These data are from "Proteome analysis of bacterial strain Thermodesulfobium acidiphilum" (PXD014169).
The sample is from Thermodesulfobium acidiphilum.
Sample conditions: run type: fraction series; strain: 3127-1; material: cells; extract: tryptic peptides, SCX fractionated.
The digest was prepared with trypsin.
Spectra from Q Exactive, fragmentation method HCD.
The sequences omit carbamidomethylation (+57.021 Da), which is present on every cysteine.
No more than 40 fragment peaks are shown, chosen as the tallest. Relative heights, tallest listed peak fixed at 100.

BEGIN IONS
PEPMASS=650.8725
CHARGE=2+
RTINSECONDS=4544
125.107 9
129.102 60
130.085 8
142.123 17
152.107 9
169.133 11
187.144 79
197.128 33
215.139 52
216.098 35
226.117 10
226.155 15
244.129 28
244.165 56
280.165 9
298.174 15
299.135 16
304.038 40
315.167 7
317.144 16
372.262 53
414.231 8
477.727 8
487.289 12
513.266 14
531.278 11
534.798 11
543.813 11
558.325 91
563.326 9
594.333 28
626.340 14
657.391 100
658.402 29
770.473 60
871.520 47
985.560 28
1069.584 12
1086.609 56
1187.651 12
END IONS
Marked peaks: 244.17 y2, 372.26 y3, 487.29 y4, 558.33 y5, 657.39 y6, 770.47 y7, 871.52 y8, 985.56 y9, 1086.61 y10, 543.81 y10^2, 1187.65 y11, 594.33 y11^2, 215.14 b2, 531.28 b5, 129.10 y1-H2O, 130.09 y1-NH3, 226.16 y2-H2O, 1069.58 y10-NH3, 534.80 y10-H2O^2, 197.13 b2-H2O, 298.17 b3-H2O, 513.27 b5-H2O, 626.34 b6-H2O, 187.14 a2, 216.10 TN internal, 244.13 DK internal, 299.14 TTN-H2O internal, 315.17 ADK internal, 317.14 TTN internal, 414.23 VADK internal
Matches:
1) LTTNTLVADKPK	90%
Modified residues: none; Formula: C57H101N15O19; Precursor error: -7.2 ppm; Protein: Chaperonin GroEL (groEL, A0A2R4VY94); Location: 513-524; Neutral mass: 1299.730 Da; Peptide ends: one end was not made by the enzyme